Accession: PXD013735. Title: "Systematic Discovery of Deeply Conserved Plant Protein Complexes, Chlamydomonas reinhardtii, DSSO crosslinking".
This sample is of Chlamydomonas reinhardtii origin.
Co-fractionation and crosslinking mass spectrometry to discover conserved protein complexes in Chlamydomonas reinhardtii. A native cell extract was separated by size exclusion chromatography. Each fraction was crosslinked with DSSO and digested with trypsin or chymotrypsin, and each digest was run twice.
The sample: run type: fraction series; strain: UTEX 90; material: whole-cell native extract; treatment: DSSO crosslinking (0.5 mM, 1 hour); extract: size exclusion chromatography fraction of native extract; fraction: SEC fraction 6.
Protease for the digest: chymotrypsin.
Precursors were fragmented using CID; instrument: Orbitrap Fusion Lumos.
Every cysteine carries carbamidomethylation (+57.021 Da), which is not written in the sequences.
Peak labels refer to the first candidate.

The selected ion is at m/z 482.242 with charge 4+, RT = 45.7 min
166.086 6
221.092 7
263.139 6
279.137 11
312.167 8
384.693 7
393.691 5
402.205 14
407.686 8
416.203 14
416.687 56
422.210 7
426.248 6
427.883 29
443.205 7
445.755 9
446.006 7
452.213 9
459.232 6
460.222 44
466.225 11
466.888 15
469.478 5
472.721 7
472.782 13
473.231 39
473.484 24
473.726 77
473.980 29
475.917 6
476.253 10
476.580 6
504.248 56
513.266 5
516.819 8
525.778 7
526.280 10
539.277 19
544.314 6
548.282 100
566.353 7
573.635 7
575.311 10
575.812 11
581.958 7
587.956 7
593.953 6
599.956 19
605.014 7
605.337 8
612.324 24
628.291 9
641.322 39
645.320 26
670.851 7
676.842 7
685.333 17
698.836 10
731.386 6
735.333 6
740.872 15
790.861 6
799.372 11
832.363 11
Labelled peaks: 166.086 (y1+), 426.248 (y7++), 548.282 (y9++), 641.322 (y10++), 427.883 (y10+++), 799.372 (y13++), 599.956 (y15+++), 645.320 (b6+), 416.203 (b7++), 466.225 (b12+++), 539.277 (y9-H2O++), 790.861 (y13-NH3++), 513.266 (b5-NH3+), 628.291 (b6-NH3+), 407.686 (b7-NH3++)
Leading candidate: KSISNDWEDHLAVKHF (99%)
PTMs: none; Calculated monoisotopic mass: 1924.9432 Da; Matched intensity: 31%; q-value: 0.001; From protein: Histidine kinase/HSP90-like ATPase domain-containing protein (CHLRE_09g386750v5, A8J1U1); Protein positions: 287-302; Neutral mass: 1924.939 Da